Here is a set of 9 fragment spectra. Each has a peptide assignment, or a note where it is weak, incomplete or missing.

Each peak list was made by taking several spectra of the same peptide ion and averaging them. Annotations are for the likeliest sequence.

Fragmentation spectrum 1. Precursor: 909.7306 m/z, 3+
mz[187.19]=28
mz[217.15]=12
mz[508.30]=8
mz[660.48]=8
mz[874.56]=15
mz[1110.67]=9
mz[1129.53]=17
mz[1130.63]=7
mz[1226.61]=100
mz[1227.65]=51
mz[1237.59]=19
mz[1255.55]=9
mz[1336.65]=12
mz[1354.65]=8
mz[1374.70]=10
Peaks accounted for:
y10: 1129.53
y11: 1226.61
b13: 1255.55
b14: 1354.65
b13-H2O: 1237.59
b14-H2O: 1336.65
a2: 187.19
y10 isotope: 1130.63
y11 isotope: 1227.65
Likeliest peptide: DVVSEGMGHQAGSVM(+15.99)PFDGNSYSSPR [low] / DVVSEGM(+15.99)GHQAGSVMPFDGNSYSSPR [very low]
The peaks do not settle the modification site.

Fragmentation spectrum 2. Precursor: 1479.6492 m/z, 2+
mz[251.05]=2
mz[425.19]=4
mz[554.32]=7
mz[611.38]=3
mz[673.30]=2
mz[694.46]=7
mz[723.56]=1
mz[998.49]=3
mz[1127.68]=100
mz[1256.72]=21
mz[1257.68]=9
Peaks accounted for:
y5: 694.46
y10: 1127.68
y11: 1256.72
b7-H2O: 554.32
b8-H2O: 611.38
b11-H2O: 998.49
y11 isotope: 1257.68
Likeliest peptide: EGEGAGAGEEEVEDDEVEPPPAAVSFWR [low]

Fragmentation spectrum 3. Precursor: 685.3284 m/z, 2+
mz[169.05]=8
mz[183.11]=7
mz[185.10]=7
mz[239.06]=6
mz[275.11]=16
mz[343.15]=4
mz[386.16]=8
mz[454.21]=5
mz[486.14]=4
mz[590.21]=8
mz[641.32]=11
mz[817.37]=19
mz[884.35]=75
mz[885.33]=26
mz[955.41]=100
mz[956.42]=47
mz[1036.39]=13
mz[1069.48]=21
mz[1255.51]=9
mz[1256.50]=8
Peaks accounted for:
y5: 641.32
y8: 884.35
y9: 955.41
b4: 486.14
y8 isotope: 885.33
y9 isotope: 956.42
Likeliest peptide: DWLAGDAEVTHR [high]

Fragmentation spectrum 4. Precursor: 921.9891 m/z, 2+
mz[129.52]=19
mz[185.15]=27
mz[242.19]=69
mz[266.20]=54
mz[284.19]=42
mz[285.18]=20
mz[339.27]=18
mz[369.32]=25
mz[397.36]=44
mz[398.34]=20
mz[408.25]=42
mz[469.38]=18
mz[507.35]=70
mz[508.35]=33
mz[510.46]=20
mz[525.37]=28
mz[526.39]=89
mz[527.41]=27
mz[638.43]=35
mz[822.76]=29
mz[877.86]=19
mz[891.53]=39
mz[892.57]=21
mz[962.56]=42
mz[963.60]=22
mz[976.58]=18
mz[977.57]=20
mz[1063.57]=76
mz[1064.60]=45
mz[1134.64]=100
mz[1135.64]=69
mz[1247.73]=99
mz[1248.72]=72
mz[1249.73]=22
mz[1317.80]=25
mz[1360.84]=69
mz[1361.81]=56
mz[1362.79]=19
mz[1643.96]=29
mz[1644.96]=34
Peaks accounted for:
y4: 526.39
y7: 891.53
y8: 962.56
y9: 1063.57
y10: 1134.64
y11: 1247.73
y12: 1360.84
y15: 1643.96
y15++: 822.76
b13: 1317.80
y4 isotope: 527.41
y7 isotope: 892.57
y8 isotope: 963.60
y9 isotope: 1064.60
y10 isotope: 1135.64
y11 isotope: 1248.72
y12 isotope: 1361.81
y15 isotope: 1644.96
Likeliest peptide: AQPSVILATASYDHTIR [very high]

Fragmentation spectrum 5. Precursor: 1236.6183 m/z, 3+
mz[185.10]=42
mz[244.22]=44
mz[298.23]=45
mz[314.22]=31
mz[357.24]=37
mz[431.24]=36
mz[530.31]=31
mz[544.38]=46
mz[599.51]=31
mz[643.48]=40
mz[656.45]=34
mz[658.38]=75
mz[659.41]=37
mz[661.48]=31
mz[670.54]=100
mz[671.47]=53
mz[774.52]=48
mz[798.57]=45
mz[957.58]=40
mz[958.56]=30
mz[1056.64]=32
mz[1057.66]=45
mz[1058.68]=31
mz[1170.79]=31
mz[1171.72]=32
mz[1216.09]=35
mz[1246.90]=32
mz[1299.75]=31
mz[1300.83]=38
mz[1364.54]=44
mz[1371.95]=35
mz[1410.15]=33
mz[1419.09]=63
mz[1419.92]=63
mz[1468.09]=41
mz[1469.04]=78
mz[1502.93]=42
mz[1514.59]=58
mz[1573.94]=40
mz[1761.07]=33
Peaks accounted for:
y6: 670.54
y7: 798.57
y9: 1057.66
y10: 1170.79
y11: 1299.75
y27++: 1468.09
b2: 185.10
b3: 298.23
b5: 544.38
b7: 774.52
b14: 1419.92
y6 isotope: 671.47
y9 isotope: 1058.68
Likeliest peptide: ALLMDMVVGGTETTSNTVEWAMAELMQKPELLAK [high]

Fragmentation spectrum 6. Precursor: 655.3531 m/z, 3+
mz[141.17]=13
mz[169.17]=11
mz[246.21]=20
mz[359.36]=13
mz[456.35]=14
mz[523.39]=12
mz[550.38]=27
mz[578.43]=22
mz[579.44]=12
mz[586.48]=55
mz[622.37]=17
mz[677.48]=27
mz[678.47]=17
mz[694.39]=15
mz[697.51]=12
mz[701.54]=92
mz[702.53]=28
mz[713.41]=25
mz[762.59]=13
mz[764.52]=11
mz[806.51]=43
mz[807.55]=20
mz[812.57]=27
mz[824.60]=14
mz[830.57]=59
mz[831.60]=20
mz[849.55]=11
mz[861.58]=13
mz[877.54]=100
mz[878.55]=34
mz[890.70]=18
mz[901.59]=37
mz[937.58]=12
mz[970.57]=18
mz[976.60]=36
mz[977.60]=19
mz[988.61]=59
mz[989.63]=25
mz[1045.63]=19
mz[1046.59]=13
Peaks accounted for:
y2: 246.21
y3: 359.36
y6: 586.48
y7: 701.54
y8: 830.57
y9: 901.59
y10: 988.61
y15++: 762.59
y18++: 890.70
b6: 578.43
b7: 677.48
b8: 806.51
b9: 877.54
b10: 976.60
y8-H2O: 812.57
y10-H2O: 970.57
y17-H2O++: 824.60
b11-H2O: 1045.63
b11-H2O++: 523.39
a9: 849.55
a6 or y17-H2O+++: 550.38
y7 isotope: 702.53
b8 isotope: 807.55
y8 isotope: 831.60
b9 isotope: 878.55
b10 isotope: 977.60
y10 isotope: 989.63
b11-H2O isotope: 1046.59
Likeliest peptide: AINAAHVEAVSAEN(+0.98)GIGLVK [very high]

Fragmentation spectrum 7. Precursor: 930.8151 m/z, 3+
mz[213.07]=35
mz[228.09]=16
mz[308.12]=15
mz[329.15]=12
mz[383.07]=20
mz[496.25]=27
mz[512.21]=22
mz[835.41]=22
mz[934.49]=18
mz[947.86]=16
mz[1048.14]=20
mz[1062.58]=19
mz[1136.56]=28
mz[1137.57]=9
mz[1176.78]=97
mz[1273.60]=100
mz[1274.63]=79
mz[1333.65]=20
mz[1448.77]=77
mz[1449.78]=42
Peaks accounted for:
y8: 835.41
y9: 934.49
y10: 1062.58
y14: 1448.77
y18++: 947.86
y20++: 1048.14
y23++: 1176.78
b2: 213.07
b5: 496.25
y13-H2O: 1333.65
b3-H2O: 308.12
y14 isotope: 1449.78
Likeliest peptide: DPILGVTEAFLADPSSDKVNVGVGAYR [high]

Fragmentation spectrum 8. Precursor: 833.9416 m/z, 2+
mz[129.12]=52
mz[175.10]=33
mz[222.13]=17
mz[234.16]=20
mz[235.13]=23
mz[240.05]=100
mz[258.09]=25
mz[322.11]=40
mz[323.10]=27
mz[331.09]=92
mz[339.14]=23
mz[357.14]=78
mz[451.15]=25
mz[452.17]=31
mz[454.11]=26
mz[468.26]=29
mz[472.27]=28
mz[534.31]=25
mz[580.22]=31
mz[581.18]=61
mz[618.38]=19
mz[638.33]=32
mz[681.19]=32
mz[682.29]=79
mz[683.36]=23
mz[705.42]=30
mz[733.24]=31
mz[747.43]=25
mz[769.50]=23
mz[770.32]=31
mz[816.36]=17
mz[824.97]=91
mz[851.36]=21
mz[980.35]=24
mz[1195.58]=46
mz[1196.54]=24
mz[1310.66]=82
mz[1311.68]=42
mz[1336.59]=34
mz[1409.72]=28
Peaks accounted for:
y2: 234.16
y3: 331.09
y4: 468.26
y5: 581.18
y6: 638.33
y8: 851.36
y12: 1195.58
y13: 1310.66
y14: 1409.72
y14++: 705.42
y15++: 769.50
b2: 258.09
b3: 357.14
b4: 472.27
b8: 816.36
b13: 1336.59
y1-H2O: 129.12
y4-NH3: 451.15
b2-H2O: 240.05
b3-H2O: 339.14
b4-H2O: 454.11
parent-H2O++: 824.97
y12 isotope: 1196.54
y13 isotope: 1311.68
Likeliest peptide: EKVN(+0.98)GSTVNVGIHPSK [very high]

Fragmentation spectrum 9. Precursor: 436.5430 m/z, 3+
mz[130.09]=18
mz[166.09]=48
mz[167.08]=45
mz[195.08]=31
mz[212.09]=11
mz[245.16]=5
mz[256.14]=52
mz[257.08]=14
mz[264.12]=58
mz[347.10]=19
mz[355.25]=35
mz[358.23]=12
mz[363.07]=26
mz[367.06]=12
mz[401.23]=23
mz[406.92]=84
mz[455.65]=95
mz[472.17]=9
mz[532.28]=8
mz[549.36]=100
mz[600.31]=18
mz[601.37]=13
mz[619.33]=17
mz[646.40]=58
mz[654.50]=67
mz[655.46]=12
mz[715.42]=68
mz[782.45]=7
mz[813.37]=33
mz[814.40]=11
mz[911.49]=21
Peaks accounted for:
y3: 355.25
y5: 549.36
y7: 813.37
y8++: 455.65
y1-NH3: 130.09
y7-H3PO4++: 358.23
y8-H3PO4++ or y7++: 406.92
y7 isotope: 814.40
Likeliest peptide: AAASPPPS(+79.97)PPHAK [moderate] / AAAS(+79.97)PPPSPPHAK [very low]
The peaks do not settle the modification site.

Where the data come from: Sample origin: Zea mays. The peptide ions were fragmented by HCD. Fragment m/z values are accurate only to about 0.5.